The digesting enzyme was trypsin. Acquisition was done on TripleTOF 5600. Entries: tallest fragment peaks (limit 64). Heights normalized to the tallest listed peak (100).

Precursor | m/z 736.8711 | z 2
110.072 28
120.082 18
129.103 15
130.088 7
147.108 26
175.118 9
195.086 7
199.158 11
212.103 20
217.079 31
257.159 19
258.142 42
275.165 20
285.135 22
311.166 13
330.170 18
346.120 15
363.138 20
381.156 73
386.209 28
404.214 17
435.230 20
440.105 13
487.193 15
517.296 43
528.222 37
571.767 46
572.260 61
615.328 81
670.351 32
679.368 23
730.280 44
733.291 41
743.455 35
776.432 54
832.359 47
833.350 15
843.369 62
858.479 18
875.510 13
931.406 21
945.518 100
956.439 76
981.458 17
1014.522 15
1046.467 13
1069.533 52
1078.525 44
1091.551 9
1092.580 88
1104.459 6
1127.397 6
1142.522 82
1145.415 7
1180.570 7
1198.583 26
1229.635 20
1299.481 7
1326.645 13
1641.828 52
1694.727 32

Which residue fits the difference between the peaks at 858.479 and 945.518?
With a residue mass of 87.032, serine (S) matches the gap of 87.039.

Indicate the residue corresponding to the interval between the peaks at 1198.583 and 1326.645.
Taking the difference yields 128.062, in agreement with glutamine (Q), residue mass 128.059.

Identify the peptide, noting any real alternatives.
DQHFSDLILEQK - confident

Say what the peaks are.
mz,ion
404.21,y3
517.30,y4
743.46,y6
858.48,y7
945.52,y8
1092.58,y9
1229.64,y10
615.33,y10++
679.37,y11++
381.16,b3
528.22,b4
730.28,b6
843.37,b7
956.44,b8
1069.53,b9
1198.58,b10
1326.65,b11
129.10,y1-H2O
130.09,y1-NH3
257.16,y2-H2O
258.14,y2-NH3
386.21,y3-H2O
670.35,y11-H2O++
363.14,b3-H2O
1180.57,b10-H2O
285.14,internal HF
487.19,internal HFSD
110.07,imm. H
120.08,imm. F

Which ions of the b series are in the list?
b3, b4, b6, b7, b8, b9, b10 and b11.

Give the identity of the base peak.
The identity of the m/z 945.518 peak is y8: the last 8 residues (SDLILEQK), charge 1+.